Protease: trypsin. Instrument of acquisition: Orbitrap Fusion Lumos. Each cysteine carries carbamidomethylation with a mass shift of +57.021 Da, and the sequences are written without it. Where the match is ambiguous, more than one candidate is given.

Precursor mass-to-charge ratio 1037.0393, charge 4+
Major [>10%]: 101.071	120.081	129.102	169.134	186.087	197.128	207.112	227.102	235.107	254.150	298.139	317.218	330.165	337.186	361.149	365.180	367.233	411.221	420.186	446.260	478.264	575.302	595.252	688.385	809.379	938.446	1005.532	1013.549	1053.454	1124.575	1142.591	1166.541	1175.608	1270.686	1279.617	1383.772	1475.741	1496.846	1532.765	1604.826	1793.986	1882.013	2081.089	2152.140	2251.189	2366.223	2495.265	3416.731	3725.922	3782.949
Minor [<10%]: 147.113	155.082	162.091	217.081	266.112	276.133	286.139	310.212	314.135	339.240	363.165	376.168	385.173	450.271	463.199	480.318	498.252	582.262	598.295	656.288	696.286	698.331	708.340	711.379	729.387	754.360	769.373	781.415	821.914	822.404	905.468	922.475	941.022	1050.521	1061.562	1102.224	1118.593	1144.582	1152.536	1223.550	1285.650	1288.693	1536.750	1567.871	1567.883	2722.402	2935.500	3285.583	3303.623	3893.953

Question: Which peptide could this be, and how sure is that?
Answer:
1. SFQGPVLIGSSHGGVNIEDVAAESPEAIIKEPIDIEEGIK	99%

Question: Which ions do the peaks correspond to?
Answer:
* 147.113 = y1
* 317.218 = y3
* 446.260 = y4
* 575.302 = y5
* 688.385 = y6
* 1013.549 = y9
* 1142.591 = y10
* 1270.686 = y11
* 1383.772 = y12
* 1496.846 = y13
* 1567.883 = y14
* 1793.986 = y16
* 941.022 = y17(2+)
* 1005.532 = y18(2+)
* 2081.089 = y19
* 2152.140 = y20
* 2251.189 = y21
* 2366.223 = y22
* 2495.265 = y23
* 2722.402 = y25
* 2935.500 = y28
* 3303.623 = y32
* 3416.731 = y33
* 3725.922 = y36
* 3782.949 = y37
* 235.107 = b2
* 363.165 = b3
* 420.186 = b4
* 729.387 = b7
* 129.102 = y1-18
* 1124.575 = y10-18
* 3893.953 = y38-17
* 598.295 = b6-18
* 711.379 = b7-18
* 207.112 = a2
* 155.082 = internal GP
* 169.134 = internal PV-28
* 186.087 = internal QG
* 197.128 = internal PV
* 217.081 = internal ES
* 227.102 = internal PE
* 254.150 = internal GPV
* 276.133 = internal FQ
* 286.139 = internal DVA
* 298.139 = internal PEA
* 310.212 = internal PVL
* 314.135 = internal ESP
* 367.233 = internal GPVL
* 385.173 = internal AESP
* 411.221 = internal PEAI
* 480.318 = internal PVLIG
* 101.071 = imm(Q)
* 120.081 = imm(F)

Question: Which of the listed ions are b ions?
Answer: b2, b3, b4 and b7.